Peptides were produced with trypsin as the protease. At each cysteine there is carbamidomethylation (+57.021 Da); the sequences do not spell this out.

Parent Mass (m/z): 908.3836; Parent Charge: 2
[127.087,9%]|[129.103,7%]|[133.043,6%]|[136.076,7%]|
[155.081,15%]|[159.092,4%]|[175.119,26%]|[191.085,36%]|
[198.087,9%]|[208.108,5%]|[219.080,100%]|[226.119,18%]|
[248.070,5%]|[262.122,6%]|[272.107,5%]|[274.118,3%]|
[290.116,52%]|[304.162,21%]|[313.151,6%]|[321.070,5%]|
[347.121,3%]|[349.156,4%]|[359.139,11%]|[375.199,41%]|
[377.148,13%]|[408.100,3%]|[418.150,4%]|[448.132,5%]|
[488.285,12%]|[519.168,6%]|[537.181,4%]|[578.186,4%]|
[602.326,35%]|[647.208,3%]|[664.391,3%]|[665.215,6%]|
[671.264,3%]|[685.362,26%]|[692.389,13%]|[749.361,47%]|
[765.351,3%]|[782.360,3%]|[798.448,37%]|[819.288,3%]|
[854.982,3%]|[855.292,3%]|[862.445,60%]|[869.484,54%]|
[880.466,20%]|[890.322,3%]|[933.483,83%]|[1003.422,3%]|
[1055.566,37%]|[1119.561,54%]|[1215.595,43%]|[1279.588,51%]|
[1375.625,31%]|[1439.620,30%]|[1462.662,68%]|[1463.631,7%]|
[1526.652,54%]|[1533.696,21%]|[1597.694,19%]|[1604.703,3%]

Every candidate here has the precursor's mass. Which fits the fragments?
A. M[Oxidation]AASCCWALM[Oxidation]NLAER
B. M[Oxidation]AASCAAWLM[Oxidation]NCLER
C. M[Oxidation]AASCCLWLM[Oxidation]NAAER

A, peptide M[Oxidation]AASCCWALM[Oxidation]NLAER.

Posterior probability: 99%
Assignments: 175.119: y1; 304.162: y2; 375.199: y3; 488.285: y4; 602.326: y5; 749.361: y6; 862.445: y7; 933.483: y8; 1119.561: y9; 1279.588: y10; 1439.620: y11; 1526.652: y12; 1597.694: y13; 219.080: b2; 290.116: b3; 377.148: b4; 537.181: b5; 685.362: y6-CH4SO; 798.448: y7-CH4SO; 869.484: y8-CH4SO; 1055.566: y9-CH4SO; 1215.595: y10-CH4SO; 1375.625: y11-CH4SO; 1462.662: y12-CH4SO; 1533.696: y13-CH4SO; 155.081: b2-CH4SO; 226.119: b3-CH4SO; 272.107: b3-H2O; 313.151: b4-CH4SO; 359.139: b4-H2O; 519.168: b5-H2O; 819.288: b7-CH4SO; 890.322: b8-CH4SO; 191.085: a2; 262.122: a3; 349.156: a4; 248.070: int. SC; 321.070: int. CC; 408.100: int. SCC; 578.186: int. CCWA; 133.043: imm C(cam); 159.092: imm W